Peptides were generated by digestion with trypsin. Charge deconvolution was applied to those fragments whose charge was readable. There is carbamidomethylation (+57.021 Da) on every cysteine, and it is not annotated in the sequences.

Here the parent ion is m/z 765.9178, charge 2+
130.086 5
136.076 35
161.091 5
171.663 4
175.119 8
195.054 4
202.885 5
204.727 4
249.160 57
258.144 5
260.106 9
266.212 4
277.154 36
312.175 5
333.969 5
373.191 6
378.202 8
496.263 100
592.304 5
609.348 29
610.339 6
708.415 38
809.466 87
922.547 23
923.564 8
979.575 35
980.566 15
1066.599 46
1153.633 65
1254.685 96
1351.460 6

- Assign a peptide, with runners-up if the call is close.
  - YLTSSGLTVLPSHR (0.99)

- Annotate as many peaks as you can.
  Y immonium (136.076) | y(1) (175.119) | a(2) (249.160) | int. SGL (258.144) | b(2) (277.154) | y(2) (312.175) | b(3) (378.202) | y(4) (496.263) | y(5) (609.348) | y(6) (708.415) | y(7) (809.466) | y(8) (922.547) | y(9) (979.575) | y(10) (1066.599) | y(11) (1153.633) | y(12) (1254.685)